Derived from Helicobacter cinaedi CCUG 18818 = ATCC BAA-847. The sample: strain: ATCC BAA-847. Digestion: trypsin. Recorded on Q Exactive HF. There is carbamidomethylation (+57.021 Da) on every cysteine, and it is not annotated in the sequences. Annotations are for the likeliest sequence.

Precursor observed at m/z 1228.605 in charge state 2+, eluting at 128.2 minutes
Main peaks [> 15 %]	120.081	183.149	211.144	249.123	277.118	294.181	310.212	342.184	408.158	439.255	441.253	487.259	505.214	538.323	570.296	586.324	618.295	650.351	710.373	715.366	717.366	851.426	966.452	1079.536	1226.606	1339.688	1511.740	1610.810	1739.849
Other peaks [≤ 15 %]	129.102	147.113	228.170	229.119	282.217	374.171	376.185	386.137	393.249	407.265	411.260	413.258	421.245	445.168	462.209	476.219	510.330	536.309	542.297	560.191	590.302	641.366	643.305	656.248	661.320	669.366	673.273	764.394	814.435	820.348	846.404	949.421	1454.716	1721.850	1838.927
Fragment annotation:
mz,ion
147.113,y1
294.181,y2
407.265,y3
536.309,y4
650.351,y5
764.394,y6
851.426,y7
966.452,y8
1079.536,y9
1226.606,y10
1339.688,y11
1454.716,y12
1511.740,y13
1610.810,y14
1739.849,y15
1838.927,y16
277.118,b2
408.158,b3
505.214,b4
618.295,b5
717.366,b6
846.404,b7
129.102,y1-H2O
949.421,y8-NH3
1721.850,y15-H2O
249.123,a2
590.302,a5
183.149,int PL-CO
211.144,int PL
229.119,int VE
310.212,int PLV
342.184,int MPL
376.185,int DLF
439.255,int PLVE
441.253,int MPLV
445.168,int SNNE
538.323,int PLVEV
120.081,imm(F)
Candidates: {"FEMPLVEVGDLFLDSNNEIFK": 0.99}
Formula: C113H170N24O35S
Calculated mass: 2455.1981 Da
Intensity explained: 80%
Backbone bonds with an ion: 19 of 20
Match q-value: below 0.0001
Protein match: Aspartate--tRNA(Asp/Asn) ligase (aspS, A0AAI8MMG7)
Location: 289-309
Species: Helicobacter cinaedi
Measured neutral mass: 2455.195 Da